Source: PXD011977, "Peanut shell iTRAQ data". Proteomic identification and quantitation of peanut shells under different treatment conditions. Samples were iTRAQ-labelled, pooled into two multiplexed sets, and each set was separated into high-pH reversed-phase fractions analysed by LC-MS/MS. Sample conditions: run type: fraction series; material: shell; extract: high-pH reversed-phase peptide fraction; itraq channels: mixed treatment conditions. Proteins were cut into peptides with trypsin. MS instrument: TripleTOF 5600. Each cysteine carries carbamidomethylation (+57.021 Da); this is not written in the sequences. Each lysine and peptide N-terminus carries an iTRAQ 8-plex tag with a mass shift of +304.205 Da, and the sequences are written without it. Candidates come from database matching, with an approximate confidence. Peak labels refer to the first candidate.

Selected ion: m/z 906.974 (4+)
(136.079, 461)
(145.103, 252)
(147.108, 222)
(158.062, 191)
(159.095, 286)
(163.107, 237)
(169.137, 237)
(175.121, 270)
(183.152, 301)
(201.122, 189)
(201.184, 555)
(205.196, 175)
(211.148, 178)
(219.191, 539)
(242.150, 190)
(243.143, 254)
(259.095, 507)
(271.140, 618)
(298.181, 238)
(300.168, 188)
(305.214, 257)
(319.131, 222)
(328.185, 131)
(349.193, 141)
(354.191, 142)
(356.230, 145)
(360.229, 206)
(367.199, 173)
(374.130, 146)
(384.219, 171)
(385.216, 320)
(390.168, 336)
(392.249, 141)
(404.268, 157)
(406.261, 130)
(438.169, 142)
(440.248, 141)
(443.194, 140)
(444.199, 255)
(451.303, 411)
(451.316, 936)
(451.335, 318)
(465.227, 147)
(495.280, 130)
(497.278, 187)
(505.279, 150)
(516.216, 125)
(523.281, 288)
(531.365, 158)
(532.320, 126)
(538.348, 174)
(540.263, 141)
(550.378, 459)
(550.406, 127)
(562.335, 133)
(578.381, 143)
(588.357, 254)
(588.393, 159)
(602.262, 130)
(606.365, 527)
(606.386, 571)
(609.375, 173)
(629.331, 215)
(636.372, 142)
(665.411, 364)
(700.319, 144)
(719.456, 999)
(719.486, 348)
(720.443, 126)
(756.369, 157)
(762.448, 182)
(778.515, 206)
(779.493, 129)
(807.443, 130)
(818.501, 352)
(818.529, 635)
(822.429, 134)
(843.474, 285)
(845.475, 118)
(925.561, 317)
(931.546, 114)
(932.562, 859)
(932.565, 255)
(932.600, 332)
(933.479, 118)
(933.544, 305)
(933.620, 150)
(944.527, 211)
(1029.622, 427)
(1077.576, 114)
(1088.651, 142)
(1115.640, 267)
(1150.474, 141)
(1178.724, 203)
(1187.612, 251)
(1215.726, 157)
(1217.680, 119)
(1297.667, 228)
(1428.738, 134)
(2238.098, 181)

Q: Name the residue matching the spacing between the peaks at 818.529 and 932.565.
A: The residue mass of asparagine (N) is 114.043, which matches the gap of 114.036.

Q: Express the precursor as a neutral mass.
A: That works out to 3623.867 Da: (m/z − 1.00728) × 4.

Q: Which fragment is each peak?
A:
451.316  y1
550.378  y2
665.411  y3
925.561  y5
1217.680  y7
2238.098  y17
406.261  b1
606.386  b3
719.456  b4
818.529  b5
932.565  b6
1029.622  b7
1215.726  b9
588.357  b3-H2O
578.381  a3
328.185  internal IDV
305.214  whole tag

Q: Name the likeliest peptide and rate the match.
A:
- TSIIVNPVSTAPISSEGEASYEYFIDVK [confident]

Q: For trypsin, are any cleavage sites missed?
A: It has none.

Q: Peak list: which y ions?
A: y1, y2, y3, y5, y7 and y17.

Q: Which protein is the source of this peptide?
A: Peptidase A1 domain-containing protein (Ahy_A04g021276, A0A445DK78), residues 230 to 257 (not unique: other genes encoding it, 1).